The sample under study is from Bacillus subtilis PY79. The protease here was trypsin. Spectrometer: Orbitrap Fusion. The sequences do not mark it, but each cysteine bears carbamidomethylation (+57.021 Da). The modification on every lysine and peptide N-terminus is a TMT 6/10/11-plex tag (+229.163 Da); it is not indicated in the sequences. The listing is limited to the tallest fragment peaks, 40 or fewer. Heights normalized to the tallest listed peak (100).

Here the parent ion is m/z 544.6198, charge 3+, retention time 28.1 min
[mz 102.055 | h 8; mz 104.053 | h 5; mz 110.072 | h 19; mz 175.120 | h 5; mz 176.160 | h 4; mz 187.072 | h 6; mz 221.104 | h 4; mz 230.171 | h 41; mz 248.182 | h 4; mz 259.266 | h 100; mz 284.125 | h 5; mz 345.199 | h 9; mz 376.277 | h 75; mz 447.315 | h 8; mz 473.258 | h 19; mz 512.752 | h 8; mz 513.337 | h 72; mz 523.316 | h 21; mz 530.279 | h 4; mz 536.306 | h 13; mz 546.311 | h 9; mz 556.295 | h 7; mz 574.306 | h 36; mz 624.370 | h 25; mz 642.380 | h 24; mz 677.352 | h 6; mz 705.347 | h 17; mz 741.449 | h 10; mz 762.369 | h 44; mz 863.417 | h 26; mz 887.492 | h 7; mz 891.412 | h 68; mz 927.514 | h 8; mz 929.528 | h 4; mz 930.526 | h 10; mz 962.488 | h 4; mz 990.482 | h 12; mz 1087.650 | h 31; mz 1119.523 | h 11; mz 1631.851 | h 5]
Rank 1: DQTMGEVEHK - 0.99
Chemical formula: C63[13C]8H116N16[15N]2O23S; Theoretical neutral mass: 1630.8391 Da; Mass error: -0.9 ppm; Bond coverage: 9 of 9
Peak annotations: 376.277 (y1), 513.337 (y2), 891.412 (b6), 762.369 (b5), 230.171 (cleaved tag), 574.306 (b3), 863.417 (a6), 624.370 (y3-H2O), 642.380 (y3), 473.258 (b2), 110.072 (Imm-H), 705.347 (b4), 990.482 (b7), 1119.523 (b8), 741.449 (y4), 546.311 (a3), 345.199 (b1), 927.514 (y6), 102.055 (Imm-E), 556.295 (b3-H2O), 187.072 (internal GE), 677.352 (a4), 104.053 (Imm-M), 1631.851 (p), 962.488 (a7)